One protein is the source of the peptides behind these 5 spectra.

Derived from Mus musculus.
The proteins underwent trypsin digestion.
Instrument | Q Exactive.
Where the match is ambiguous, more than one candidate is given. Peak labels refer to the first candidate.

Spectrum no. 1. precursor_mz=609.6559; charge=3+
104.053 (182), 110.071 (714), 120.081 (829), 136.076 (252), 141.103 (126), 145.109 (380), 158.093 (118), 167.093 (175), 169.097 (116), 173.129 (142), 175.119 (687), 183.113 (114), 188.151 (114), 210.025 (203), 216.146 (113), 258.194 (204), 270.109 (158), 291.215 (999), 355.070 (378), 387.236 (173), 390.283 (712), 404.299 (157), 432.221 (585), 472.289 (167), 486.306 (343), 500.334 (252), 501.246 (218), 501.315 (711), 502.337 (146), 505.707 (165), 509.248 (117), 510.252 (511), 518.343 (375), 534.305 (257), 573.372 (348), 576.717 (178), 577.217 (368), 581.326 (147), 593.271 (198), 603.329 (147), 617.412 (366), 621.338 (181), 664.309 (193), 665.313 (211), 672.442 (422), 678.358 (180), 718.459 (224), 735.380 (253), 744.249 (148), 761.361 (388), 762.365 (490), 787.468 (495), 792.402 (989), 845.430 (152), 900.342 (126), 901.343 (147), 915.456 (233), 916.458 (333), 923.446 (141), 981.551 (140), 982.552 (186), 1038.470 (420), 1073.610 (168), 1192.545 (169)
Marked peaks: 291.215 [y_1+], 390.283 [y_2+], 518.343 [y_3+], 617.412 [y_4+], 718.459 [y_5+], 258.194 [b_1+], 387.236 [b_2+], 534.305 [b_3+], 621.338 [b_4+], 678.358 [b_5+], 735.380 [b_6+], 792.402 [b_7+], 923.446 [b_8+], 1038.470 [b_9+], 500.334 [y_3-H2O+], 501.315 [y_3-NH3+], 603.329 [b_4-H2O+], 1192.545 [b_11-H2O+], 104.053 [immonium M], 120.081 [immonium F], 145.109 [cleaved tag]
Candidates, best first:
1. (itraq4)-LEFSGGGMDATVQVK(itraq4) (high, 99%)

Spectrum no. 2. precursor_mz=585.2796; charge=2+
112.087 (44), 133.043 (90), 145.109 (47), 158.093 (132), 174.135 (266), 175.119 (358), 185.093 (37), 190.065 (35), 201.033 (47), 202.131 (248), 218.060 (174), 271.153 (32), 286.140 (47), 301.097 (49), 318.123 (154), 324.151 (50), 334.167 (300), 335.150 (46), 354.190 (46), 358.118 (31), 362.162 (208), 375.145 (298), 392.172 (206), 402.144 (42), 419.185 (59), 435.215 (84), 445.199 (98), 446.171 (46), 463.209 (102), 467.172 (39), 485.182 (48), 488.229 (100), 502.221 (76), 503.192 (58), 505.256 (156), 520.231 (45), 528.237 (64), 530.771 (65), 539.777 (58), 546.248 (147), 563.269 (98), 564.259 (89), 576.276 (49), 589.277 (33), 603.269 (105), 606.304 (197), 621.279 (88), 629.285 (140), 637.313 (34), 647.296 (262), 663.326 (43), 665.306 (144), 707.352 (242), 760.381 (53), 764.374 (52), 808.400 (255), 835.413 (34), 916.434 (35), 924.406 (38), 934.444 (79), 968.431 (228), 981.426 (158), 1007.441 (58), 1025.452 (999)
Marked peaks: 175.119 [y_1+], 335.150 [y_2+], 392.172 [y_3+], 505.256 [y_4+], 606.304 [y_5+], 707.352 [y_6+], 808.400 [y_7+], 968.431 [y_8+], 202.131 [b_1+], 362.162 [b_2+], 463.209 [b_3+], 564.259 [b_4+], 665.306 [b_5+], 835.413 [b_7+], 158.093 [y_1-NH3+], 318.123 [y_2-NH3+], 375.145 [y_3-NH3+], 488.229 [y_4-NH3+], 589.277 [y_5-NH3+], 445.199 [b_3-H2O+], 546.248 [b_4-H2O+], 647.296 [b_5-H2O+], 760.381 [b_6-H2O+], 174.135 [a_1+], 334.167 [a_2+], 435.215 [a_3+], 637.313 [a_5+], 576.276 [precursor-H2O++], 190.065 [internal GC(cam)-CO], 218.060 [internal GC(cam)], 112.087 [immonium R-NH3], 133.043 [immonium C(cam)], 145.109 [cleaved tag]
Candidates, best first:
1. (itraq4)-GC(cam)TTTIGC(cam)R (high, 99%)

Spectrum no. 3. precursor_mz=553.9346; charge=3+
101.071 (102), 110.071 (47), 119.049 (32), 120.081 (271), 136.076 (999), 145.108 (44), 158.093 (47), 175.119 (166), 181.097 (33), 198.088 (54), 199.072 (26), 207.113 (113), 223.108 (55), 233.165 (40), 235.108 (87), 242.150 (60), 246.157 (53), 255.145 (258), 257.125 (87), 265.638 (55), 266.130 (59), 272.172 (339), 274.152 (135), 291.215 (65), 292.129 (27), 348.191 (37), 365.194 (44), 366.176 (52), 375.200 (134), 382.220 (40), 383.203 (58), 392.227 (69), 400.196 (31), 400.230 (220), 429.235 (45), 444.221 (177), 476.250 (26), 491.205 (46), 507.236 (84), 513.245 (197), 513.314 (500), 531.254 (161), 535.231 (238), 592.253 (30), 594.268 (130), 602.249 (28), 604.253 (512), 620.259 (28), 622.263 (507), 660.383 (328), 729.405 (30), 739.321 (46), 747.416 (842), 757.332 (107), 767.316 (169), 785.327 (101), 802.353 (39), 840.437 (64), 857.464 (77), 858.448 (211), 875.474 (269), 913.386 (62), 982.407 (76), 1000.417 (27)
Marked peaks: 175.119 [y_1+], 272.172 [y_2+], 400.230 [y_3+], 513.314 [y_4+], 660.383 [y_5+], 747.416 [y_6+], 875.474 [y_7+], 274.152 [b_1+], 375.200 [b_2+], 535.231 [b_3+], 622.263 [b_4+], 785.327 [b_5+], 913.386 [b_6+], 1000.417 [b_7+], 158.093 [y_1-NH3+], 255.145 [y_2-NH3+], 382.220 [y_3-H2O+], 383.203 [y_3-NH3+], 729.405 [y_6-H2O+], 857.464 [y_7-H2O+], 858.448 [y_7-NH3+], 429.235 [y_7-H2O++], 604.253 [b_4-H2O+], 767.316 [b_5-H2O+], 982.407 [b_7-H2O+], 246.157 [a_1+], 507.236 [a_3+], 594.268 [a_4+], 757.332 [a_5+], 207.113 [internal SF-CO], 235.108 [internal SF], 242.150 [internal LQ], 292.129 [internal YQ], 348.191 [internal SFL], 476.250 [internal QSFL], 101.071 [immonium Q], 120.081 [immonium F], 136.076 [immonium Y], 145.108 [cleaved tag]
Candidates, best first:
1. (itraq4)-ETC(cam)SYQSFLQPR (high, 99%)

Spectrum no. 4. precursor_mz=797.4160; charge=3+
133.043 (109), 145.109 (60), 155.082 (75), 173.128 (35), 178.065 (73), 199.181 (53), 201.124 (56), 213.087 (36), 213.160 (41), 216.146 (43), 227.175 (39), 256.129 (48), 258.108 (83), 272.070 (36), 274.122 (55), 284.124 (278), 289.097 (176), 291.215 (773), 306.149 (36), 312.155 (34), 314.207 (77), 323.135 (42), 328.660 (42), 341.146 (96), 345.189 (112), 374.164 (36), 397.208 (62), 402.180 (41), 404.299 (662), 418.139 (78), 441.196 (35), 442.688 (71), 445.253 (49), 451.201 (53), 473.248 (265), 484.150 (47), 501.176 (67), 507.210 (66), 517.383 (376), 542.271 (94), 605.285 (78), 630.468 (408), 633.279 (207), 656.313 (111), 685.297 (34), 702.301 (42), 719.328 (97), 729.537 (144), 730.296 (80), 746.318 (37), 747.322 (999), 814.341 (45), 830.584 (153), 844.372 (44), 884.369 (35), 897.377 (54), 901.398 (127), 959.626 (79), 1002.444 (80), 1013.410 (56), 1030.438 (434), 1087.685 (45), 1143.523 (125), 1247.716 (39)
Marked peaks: 291.215 [y_1+], 404.299 [y_2+], 517.383 [y_3+], 630.468 [y_4+], 729.537 [y_5+], 830.584 [y_6+], 959.626 [y_7+], 1087.685 [y_8+], 1247.716 [y_9+], 216.146 [b_1+], 345.189 [b_2+], 473.248 [b_3+], 633.279 [b_4+], 747.322 [b_5+], 844.372 [b_6+], 901.398 [b_7+], 1030.438 [b_8+], 1143.523 [b_9+], 730.296 [b_5-NH3+], 884.369 [b_7-NH3+], 1013.410 [b_8-NH3+], 445.253 [a_3+], 605.285 [a_4+], 719.328 [a_5+], 1002.444 [a_8+], 155.082 [internal PG], 173.128 [internal TV-CO], 199.181 [internal LL-CO], 201.124 [internal TV], 213.160 [internal VL], 227.175 [internal LL], 258.108 [internal EQ], 274.122 [internal LC(cam)], 284.124 [internal PGE], 289.097 [internal QC(cam)], 314.207 [internal TVL], 397.208 [internal PGEL], 402.180 [internal LC(cam)Q], 418.139 [internal EQC(cam)], 685.297 [internal PGELC(cam)Q], 133.043 [immonium C(cam)], 145.109 [cleaved tag]
Candidates, best first:
1. (itraq4)-AEQC(cam)NPGELC(cam)QETVLLIK(itraq4) (high, 99%)

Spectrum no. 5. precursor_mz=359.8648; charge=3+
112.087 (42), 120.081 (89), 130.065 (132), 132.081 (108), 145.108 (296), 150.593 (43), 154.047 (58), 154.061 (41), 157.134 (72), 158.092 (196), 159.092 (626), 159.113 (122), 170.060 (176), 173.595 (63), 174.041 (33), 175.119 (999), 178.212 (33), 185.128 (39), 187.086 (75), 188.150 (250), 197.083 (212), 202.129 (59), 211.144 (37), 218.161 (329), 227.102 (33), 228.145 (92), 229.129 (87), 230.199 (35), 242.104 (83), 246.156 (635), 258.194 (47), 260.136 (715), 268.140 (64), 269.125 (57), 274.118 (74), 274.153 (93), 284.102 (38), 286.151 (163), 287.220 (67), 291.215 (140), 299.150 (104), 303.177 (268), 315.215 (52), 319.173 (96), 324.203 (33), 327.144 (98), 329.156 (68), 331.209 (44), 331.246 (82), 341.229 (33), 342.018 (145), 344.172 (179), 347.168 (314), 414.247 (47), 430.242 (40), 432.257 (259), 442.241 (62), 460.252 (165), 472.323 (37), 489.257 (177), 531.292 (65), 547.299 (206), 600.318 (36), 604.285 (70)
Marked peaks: 175.119 [y_1+], 547.299 [y_4+], 274.153 [y_4++], 260.136 [b_1+], 347.168 [b_2+], 460.252 [b_3+], 531.292 [b_4+], 158.092 [y_1-NH3+], 344.172 [y_2-NH3+], 329.156 [b_2-H2O+], 442.241 [b_3-H2O+], 319.173 [a_2+], 432.257 [a_3+], 157.134 [internal LA-CO], 185.128 [internal LA], 112.087 [immonium R-NH3], 159.092 [immonium W], 145.108 [cleaved tag]
Candidates, best first:
1. (itraq4)-DSLASVWR (fairly high, 95%)

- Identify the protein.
  Testis-expressed protein 101 (Tex101, Q9JMI7).

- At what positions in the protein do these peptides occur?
  AEQCNPGELCQETVLLIK (50-67), DSLASVWR (118-125), LEFSGGGMDATVQVK (170-184), GCTTTIGCR (185-193), ETCSYQSFLQPR (208-219).

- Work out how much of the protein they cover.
  They account for 62 of the protein's 250 residues (25%).